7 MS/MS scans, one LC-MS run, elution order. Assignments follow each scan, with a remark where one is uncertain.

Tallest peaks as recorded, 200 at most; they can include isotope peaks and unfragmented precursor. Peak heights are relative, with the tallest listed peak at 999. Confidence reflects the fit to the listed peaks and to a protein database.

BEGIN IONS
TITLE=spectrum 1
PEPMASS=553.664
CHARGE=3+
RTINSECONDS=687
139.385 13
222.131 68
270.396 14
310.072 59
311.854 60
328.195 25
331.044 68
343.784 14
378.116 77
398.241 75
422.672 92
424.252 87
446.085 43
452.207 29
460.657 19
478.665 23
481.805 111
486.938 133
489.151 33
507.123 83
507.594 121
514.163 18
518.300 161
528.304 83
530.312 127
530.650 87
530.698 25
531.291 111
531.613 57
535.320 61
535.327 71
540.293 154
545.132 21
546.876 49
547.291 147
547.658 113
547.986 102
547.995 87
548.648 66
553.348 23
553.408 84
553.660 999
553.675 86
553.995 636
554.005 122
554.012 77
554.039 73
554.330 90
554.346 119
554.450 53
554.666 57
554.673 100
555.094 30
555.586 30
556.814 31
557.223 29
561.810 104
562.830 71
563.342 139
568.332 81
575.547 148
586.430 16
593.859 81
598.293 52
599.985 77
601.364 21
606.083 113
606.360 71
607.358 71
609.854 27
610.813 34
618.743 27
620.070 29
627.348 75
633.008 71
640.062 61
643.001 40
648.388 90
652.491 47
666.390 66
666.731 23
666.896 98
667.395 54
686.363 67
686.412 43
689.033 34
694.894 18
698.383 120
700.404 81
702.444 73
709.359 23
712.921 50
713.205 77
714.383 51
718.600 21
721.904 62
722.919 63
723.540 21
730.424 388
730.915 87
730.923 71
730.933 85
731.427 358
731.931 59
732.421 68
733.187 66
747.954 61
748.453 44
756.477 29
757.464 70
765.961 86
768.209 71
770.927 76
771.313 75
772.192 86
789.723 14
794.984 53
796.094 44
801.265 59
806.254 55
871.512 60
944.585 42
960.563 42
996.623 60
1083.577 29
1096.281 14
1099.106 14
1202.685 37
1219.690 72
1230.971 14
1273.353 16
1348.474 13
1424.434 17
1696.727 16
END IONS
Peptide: AKQIQEARKAFKIQ
How sure: almost certain, 99%
Modifications: none
Formula: C74H127N23O20
Identified fragments: parent 3+ at 553.660; parent 3+ 13C at 553.995; y12 2+ at 730.424; y4-NH3 at 518.300; b6 at 698.383; parent-H2O 3+ at 547.658; parent-NH3 3+ at 547.986; y11 2+ 13C at 666.896; b4-NH3 at 424.252; parent-H2O 3+ 13C at 547.995; b12 2+ at 700.404; b11-H2O 2+ at 627.348; y4 at 535.327; b10 2+ at 562.830; y5 at 606.360; y12 2+ 13C at 730.923; y11 2+ at 666.390; y12-NH3 2+ at 721.904; b13-H2O 2+ at 747.954; y11 2+ 13C2 at 667.395; b13-H2O 2+ 13C at 748.453; y8-NH3 at 944.585; y10 2+ at 609.854; b3 at 328.195

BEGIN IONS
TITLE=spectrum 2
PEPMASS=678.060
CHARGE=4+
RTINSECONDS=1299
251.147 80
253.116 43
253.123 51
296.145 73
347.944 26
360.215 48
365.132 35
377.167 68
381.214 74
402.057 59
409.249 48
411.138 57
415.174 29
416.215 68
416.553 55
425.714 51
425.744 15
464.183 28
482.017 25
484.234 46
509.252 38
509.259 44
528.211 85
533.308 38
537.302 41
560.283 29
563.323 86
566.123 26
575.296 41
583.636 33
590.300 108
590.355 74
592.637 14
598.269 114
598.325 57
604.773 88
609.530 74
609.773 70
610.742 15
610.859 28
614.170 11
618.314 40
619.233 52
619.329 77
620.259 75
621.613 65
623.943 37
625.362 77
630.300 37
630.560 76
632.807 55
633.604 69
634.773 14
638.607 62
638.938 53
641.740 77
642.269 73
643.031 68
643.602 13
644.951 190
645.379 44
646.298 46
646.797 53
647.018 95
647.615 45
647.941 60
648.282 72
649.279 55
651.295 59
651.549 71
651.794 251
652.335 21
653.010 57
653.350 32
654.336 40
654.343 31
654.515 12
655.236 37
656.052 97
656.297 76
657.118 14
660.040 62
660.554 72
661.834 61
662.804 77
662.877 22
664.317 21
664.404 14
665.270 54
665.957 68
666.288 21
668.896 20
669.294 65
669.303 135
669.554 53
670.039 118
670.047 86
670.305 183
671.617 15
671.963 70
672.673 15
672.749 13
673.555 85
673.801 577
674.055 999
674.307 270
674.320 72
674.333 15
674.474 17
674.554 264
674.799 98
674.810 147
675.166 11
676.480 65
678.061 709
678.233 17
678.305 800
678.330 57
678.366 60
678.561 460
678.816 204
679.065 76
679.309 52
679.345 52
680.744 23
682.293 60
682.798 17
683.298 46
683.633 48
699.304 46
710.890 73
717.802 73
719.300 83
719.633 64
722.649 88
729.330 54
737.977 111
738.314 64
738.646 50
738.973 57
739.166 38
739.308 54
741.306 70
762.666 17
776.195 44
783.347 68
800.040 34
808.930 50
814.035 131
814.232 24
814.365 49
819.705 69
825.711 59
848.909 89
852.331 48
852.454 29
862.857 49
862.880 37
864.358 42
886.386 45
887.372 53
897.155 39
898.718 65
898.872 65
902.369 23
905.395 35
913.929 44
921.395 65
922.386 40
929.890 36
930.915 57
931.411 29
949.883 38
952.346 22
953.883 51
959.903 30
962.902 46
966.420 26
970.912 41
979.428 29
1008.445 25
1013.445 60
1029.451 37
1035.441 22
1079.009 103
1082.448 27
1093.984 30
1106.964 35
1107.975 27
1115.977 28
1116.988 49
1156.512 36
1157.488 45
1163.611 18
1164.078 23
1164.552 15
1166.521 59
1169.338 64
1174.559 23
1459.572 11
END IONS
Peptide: QFHLHWGSSDDHGSEHTVDGVKYA
How sure: about even, 60%
Identified fragments: parent-NH3 4+ 13C at 674.055; parent 4+ 13C at 678.305; parent 4+ at 678.061; parent-NH3 4+ at 673.801; parent 4+ 13C2 at 678.561; parent-NH3 4+ 13C2 at 674.307; parent 4+ 13C3 at 678.816; b10 2+ at 598.269; parent-H2O 4+ at 673.555; y3 at 381.214; b22 3+ at 819.705; y18 2+ at 930.915; b4-NH3 at 509.259; y2 at 253.116; y5 at 537.302; b17-H2O 2+ at 970.912; y18-NH3 2+ at 922.386; b18 2+ at 1029.451; b20-NH3 2+ at 1106.964; y8 at 852.454; y18 2+ 13C at 931.411; y6 at 652.335

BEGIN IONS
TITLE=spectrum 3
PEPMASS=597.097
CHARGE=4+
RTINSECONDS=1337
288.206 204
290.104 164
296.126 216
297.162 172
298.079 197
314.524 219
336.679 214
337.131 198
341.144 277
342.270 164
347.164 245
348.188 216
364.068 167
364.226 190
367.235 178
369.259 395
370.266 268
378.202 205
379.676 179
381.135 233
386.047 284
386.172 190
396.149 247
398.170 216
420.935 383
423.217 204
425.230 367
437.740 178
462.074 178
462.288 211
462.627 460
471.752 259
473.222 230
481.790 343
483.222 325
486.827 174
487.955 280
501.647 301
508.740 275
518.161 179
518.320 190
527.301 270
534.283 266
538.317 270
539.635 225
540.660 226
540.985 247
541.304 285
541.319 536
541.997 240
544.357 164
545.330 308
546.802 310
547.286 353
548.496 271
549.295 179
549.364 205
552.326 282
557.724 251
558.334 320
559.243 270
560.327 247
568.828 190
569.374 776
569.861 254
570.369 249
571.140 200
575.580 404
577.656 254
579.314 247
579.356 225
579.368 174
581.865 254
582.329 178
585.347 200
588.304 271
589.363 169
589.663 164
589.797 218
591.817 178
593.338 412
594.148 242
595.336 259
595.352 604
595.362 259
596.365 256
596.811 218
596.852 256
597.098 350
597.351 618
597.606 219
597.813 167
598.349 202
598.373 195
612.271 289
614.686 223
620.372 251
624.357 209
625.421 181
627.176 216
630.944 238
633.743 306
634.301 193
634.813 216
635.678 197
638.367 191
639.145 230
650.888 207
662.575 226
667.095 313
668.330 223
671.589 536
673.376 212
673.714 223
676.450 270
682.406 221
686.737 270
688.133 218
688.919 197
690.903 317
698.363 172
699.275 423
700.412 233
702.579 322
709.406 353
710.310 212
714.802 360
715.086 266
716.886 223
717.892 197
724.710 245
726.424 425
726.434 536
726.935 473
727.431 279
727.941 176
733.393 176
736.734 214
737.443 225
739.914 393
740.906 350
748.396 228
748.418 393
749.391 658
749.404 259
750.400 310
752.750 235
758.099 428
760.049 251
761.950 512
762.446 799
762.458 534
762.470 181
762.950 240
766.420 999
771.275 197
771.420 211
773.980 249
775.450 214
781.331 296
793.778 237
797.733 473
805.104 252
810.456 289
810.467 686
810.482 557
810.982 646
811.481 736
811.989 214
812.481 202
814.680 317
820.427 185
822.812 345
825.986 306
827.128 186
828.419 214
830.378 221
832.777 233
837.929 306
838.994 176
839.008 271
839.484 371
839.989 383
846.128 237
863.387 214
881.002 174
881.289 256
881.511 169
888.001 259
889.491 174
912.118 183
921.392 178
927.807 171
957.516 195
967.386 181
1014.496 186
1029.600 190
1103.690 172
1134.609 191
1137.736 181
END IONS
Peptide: RVIPENGPAAQDPHKVKRLLF
How sure: highly likely, 90%
Modifications: none
Formula: C108H177N33O28
Identified fragments: b7 at 766.420; y13 2+ 13C at 762.446; y9 2+ at 569.374; y14 2+ at 810.467; b7-NH3 at 749.391; b5 at 595.352; y13 2+ 13C at 762.458; y13 2+ at 761.950; y12 2+ at 726.424; b3 at 369.259; b7-H2O at 748.418; b6 at 709.406; y11 2+ at 690.903; b7-NH3 13C at 750.400; y5 at 676.450; y13 2+ 13C2 at 762.950; y14 3+ at 540.660; y11-NH3 2+ at 682.406; y9 at 1137.736; y15 2+ at 838.994

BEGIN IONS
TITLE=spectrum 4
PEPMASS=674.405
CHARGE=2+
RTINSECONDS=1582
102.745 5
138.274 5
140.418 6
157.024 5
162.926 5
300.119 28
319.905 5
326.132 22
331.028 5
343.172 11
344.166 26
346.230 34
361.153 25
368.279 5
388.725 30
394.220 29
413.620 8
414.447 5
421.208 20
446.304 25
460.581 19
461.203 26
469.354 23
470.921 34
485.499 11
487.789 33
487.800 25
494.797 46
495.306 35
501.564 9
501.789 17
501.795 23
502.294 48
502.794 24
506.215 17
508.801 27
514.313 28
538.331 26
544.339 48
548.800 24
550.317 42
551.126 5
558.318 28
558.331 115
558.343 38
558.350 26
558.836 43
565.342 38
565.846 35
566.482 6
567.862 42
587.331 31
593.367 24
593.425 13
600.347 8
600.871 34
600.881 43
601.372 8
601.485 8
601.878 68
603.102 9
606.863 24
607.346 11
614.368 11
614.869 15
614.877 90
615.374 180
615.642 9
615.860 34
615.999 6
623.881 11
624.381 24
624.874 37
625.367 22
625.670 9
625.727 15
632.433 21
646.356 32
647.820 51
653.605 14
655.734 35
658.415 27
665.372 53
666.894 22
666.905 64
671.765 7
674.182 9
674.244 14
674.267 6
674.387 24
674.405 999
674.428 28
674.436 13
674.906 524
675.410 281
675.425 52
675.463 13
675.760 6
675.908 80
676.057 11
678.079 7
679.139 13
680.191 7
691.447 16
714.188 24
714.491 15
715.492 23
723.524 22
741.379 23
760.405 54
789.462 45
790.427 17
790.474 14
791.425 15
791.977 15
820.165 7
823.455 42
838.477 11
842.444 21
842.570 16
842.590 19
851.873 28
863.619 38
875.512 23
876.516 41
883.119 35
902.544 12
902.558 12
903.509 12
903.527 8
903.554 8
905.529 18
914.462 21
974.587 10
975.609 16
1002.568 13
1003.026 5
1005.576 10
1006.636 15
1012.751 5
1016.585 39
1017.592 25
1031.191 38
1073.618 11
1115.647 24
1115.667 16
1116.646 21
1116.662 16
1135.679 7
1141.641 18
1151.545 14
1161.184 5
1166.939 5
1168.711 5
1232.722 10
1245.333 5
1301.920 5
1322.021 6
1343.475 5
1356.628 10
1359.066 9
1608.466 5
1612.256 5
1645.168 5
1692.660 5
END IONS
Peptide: VNEYKRIVLLT
How sure: almost certain, 99%
Modifications: none
Formula: C62H106N16O17
Identified fragments: parent 2+ at 674.405; parent 2+ 13C at 674.906; parent 2+ 13C2 at 675.410; b9 2+ at 558.331; b10 2+ at 614.877; b9 2+ 13C at 558.836; y10 2+ at 624.874; y3 at 346.230; y10-H2O 2+ at 615.860; b9 at 1115.647; a7 at 875.512; b3-NH3 at 326.132; b9 13C at 1116.646; y7 at 842.590; b8 2+ at 501.789; b4 at 506.215; b6 at 790.427; y6 at 714.491; b6 13C at 791.425; b8 at 1002.568; b7 at 903.509

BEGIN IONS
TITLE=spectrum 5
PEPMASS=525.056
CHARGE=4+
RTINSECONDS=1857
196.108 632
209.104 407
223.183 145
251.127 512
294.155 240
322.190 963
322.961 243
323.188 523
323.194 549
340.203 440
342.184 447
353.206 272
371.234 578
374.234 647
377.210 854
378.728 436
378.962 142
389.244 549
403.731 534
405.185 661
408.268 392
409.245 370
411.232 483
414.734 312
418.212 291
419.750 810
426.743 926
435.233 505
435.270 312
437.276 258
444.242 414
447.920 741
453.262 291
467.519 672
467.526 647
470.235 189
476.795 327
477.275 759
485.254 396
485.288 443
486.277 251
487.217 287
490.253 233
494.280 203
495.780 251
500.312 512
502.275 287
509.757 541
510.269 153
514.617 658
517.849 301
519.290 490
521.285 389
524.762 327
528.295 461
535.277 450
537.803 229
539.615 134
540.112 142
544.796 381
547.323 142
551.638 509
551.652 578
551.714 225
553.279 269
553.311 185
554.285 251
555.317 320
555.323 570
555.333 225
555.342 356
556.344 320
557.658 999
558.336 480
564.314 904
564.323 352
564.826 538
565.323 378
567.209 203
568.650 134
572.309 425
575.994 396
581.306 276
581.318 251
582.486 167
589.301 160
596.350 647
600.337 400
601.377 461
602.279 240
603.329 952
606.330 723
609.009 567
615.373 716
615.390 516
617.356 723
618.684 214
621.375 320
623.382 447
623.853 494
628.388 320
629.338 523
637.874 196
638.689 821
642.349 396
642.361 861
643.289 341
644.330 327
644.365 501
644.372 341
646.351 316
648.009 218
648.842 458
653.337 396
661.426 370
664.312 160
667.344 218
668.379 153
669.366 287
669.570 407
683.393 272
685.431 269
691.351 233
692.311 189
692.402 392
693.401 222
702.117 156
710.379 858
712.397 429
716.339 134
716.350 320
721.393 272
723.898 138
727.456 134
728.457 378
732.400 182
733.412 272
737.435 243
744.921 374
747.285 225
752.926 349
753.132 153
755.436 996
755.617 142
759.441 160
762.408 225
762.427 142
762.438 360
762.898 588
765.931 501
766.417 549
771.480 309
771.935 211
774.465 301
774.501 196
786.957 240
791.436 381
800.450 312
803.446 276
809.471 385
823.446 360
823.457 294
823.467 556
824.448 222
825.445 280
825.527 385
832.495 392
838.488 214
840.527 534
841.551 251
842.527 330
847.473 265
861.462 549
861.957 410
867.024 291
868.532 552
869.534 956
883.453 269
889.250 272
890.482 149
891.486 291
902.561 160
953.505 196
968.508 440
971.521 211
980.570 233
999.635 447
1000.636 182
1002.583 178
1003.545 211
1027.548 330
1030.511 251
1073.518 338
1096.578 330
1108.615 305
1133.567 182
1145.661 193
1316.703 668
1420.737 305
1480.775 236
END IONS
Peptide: AHLIEKMFQPKNSKSLLL
How sure: highly likely, 90%
Modifications: none
Formula: C96H161N25O25S
Identified fragments: b3 at 322.190; b5 at 564.314; b12-H2O 2+ at 710.379; b13 2+ at 762.898; b15-H2O 2+ at 861.462; y9 2+ at 500.312; b14 3+ at 551.638; y9 at 999.635; y7-H2O 2+ at 378.728; b15-H2O 2+ 13C at 861.957; b2 at 209.104; b6 at 692.402; b7 at 823.446; y10-H2O 2+ at 555.342; b4 at 435.270; b12-NH3 at 1420.737; y7 at 774.465; y14-NH3 2+ at 823.457; b6 13C at 693.401; b7 13C at 824.448; y11 2+ at 637.874; b8-NH3 at 953.505; y9 13C at 1000.636; y8 at 902.561

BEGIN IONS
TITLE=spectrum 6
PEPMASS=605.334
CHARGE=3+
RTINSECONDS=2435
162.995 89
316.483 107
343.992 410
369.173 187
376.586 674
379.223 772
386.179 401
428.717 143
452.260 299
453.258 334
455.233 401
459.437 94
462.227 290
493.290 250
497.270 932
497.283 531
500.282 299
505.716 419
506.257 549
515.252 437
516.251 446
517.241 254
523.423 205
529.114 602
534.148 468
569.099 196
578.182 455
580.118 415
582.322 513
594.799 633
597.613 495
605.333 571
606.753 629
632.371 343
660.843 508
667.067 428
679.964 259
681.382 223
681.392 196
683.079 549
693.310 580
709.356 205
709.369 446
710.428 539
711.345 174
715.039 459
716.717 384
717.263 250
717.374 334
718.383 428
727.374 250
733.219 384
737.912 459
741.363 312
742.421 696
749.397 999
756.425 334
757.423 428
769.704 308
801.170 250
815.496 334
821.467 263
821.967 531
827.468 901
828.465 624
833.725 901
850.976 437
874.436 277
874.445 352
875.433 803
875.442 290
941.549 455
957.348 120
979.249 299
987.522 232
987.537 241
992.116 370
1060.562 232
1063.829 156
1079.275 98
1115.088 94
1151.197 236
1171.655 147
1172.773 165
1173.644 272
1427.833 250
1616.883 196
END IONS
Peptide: (ac)-ANLERTFIAIKPDGVQ
How sure: highly likely, 90%
Modifications: acetylation on the N-terminus
Formula: C81H132N22O25
Identified fragments: y8 at 827.468; y8 13C at 828.465; parent 3+ at 605.333; b6-H2O at 709.369; y5 at 515.252; y15 2+ at 850.976; b7 at 874.445; y7 at 756.425; b7 13C at 875.442; b6 at 727.374; b8 at 987.522; b10 at 1171.655; b7-H2O 2+ at 428.717

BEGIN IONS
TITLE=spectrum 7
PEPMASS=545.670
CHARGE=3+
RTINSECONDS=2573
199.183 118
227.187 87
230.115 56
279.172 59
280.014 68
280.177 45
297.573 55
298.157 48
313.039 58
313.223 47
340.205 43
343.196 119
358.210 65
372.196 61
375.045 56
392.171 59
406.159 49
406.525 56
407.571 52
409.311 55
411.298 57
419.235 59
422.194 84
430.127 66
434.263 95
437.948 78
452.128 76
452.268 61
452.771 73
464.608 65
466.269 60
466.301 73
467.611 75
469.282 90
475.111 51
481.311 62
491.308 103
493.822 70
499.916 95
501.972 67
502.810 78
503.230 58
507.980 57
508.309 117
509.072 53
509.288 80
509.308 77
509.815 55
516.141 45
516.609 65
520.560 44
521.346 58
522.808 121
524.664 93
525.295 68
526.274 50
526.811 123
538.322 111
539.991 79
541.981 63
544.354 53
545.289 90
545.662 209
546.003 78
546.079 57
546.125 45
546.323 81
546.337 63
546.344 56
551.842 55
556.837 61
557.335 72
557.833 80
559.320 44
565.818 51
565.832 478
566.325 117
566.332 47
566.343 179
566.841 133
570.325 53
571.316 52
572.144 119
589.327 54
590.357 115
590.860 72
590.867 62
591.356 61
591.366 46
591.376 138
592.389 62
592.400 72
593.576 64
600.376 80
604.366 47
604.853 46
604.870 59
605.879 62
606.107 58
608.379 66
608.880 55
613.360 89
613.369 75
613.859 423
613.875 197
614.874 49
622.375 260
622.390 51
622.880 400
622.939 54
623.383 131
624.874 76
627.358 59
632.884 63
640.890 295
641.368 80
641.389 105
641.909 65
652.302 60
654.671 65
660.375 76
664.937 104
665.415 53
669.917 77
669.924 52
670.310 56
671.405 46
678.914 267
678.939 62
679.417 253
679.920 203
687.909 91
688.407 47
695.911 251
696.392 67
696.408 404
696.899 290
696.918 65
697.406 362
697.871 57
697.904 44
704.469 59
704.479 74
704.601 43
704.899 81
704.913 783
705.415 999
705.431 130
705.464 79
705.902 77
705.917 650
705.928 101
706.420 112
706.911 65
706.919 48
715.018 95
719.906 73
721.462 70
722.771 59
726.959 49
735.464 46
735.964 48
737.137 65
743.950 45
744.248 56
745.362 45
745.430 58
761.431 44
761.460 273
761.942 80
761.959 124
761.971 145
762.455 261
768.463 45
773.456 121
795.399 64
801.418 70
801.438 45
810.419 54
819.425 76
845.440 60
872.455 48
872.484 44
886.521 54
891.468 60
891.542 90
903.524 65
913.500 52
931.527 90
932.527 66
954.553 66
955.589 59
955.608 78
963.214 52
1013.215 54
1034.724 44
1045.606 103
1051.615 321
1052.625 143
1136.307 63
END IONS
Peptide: LLQTKPSYLAKLIF
How sure: almost certain, 99%
Modifications: none
Formula: C80H131N17O19
Identified fragments: y12 2+ 13C at 705.415; y12 2+ at 704.913; b11-NH3 2+ at 613.859; y12-NH3 2+ at 696.408; y9 at 1051.615; y11 2+ at 640.890; y13 2+ at 761.460; b12 2+ at 678.914; b11 2+ at 622.375; b12 2+ 13C at 679.417; y12-H2O 2+ at 695.911; b12 2+ 13C2 at 679.920; y9 13C at 1052.625; y5 at 591.376; y13 2+ 13C at 761.959; b9 2+ at 522.808; internal-LQT at 343.196; a2 at 199.183; y10 2+ at 590.357; y11 2+ 13C at 641.389; y7 2+ at 434.263; b8 at 931.527; y8-NH3 2+ at 469.282; parent-NH3 3+ at 539.991; b12-H2O 2+ at 669.917; internal-PSYLAK at 660.375; b11-H2O 2+ at 613.369; y6 at 704.479; y10 2+ 13C at 590.860; b8 13C at 932.527; y8 at 954.553; internal-QTK at 358.210; a8 at 903.524; y10 2+ 13C2 at 591.356; b8 2+ at 466.269; y2 at 279.172; b8-H2O at 913.500; b13 2+ 13C at 735.964; internal-LAK at 313.223; b13 2+ at 735.464; y10 2+ 13C2 at 591.366; b7 at 768.463

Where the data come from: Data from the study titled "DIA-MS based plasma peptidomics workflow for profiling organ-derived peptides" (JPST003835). Organism: Mus musculus. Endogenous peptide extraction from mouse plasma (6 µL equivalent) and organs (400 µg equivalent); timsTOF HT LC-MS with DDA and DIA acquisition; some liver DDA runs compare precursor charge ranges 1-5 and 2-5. Sample details: material: liver; extract: endogenous peptide extract. Undigested sample; no protease applied. For these measurements the instrument was timsTOF HT.